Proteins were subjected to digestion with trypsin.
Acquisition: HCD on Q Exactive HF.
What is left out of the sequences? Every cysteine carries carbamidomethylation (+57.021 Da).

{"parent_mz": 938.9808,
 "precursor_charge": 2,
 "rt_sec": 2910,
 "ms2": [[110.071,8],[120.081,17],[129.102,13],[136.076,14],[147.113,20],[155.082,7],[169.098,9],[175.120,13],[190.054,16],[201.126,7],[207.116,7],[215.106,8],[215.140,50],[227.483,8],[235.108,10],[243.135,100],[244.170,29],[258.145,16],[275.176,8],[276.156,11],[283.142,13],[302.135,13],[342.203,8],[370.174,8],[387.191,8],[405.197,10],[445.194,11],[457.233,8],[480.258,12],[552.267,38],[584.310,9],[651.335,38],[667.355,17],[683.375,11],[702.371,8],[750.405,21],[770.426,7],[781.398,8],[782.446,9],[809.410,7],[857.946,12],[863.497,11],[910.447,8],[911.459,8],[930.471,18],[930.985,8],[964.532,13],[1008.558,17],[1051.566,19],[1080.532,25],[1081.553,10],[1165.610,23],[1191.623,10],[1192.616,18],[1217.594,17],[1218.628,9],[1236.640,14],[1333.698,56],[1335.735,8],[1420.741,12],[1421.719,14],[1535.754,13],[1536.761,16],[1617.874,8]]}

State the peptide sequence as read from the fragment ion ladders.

The precursor appears at m/z 938.9808 with charge 2+; its neutral mass is 1875.947 Da.

y ladder, read from the C-terminal end, beginning with water plus a proton (19.018):
y1 147.113: +128.095 = K
y2 276.156: +129.043 = E
y3 405.197: +129.041 = E
y4 552.267: +147.070 = F
y5 651.335: +99.068 = V
y6 750.405: +99.070 = V
y7 863.497: +113.092 = L/I
y8 964.532: +101.035 = T
y9 1051.566: +87.034 = S
y10 1165.610: +114.044 = N
y11 1236.640: +71.030 = A
y12 1333.698: +97.058 = P
y13 1420.741: +87.043 = S
y14 1535.754: +115.013 = D
What remains between the final y ion and the whole peptide (MH+)? 341.20 = a gap of unknown composition

The b-ion series, read from the N-terminus, with a start of 1.007 (one proton):
b2 243.135: +242.128 = possibly E + L/I, or K + N (order not shown)
b3 342.203: +99.068 = V
b4 457.233: +115.030 = D

Together the steps give <242.128>VDSPANSTLVVFEEK, with each open stretch written as its mass. I and L are not distinguished.

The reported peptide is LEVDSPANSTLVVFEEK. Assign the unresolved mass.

LE weighs 242.127, for the gap of 242.128.
Calculated mass 1875.947 Da; observed 1875.947 Da.

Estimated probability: 0.99
Labelled peaks: imm(F) 120.081 | y1-18 129.102 | y1 147.113 | int. PA 169.098 | a2 215.140 | b2 243.135 | y2-18 258.145 | y2 276.156 | int. PAN 283.142 | int. VDS 302.135 | b3 342.203 | int. SPAN 370.174 | y3-18 387.191 | y3 405.197 | b4 457.233 | y4 552.267 | y5 651.335 | y12^2 667.355 | y6 750.405 | y15-17^2 809.410 | y7 863.497 | parent-17^2 930.471 | y8 964.532 | y9 1051.566 | y10 1165.610 | y11-18 1218.628 | y11 1236.640 | y12 1333.698 | y13 1420.741 | y14 1535.754 | y14 iso1 1536.761